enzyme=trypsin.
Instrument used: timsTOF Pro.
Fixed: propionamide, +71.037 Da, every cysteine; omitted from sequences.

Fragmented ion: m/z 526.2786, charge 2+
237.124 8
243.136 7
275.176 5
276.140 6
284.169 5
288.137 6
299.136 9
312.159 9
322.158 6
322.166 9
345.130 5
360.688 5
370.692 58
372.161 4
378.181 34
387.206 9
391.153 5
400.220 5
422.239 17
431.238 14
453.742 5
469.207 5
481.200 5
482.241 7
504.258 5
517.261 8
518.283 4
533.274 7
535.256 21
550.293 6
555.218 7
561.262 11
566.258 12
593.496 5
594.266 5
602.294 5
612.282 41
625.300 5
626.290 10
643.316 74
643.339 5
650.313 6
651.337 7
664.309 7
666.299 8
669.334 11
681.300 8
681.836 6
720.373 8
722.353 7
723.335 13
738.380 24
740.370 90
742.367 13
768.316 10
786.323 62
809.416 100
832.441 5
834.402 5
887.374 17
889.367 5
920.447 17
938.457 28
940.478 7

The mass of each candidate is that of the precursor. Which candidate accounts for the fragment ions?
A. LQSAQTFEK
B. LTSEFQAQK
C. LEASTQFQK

Select C (LEASTQFQK).

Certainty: near certain, 99%
Peak annotations: 243.136 -> b2; 275.176 -> y2; 360.688 -> y6-H2O++; 422.239 -> y3; 517.261 -> parent-H2O++; 533.274 -> y4-NH3; 550.293 -> y4; 651.337 -> y5; 720.373 -> y6-H2O; 738.380 -> y6; 809.416 -> y7; 920.447 -> y8-H2O; 938.457 -> y8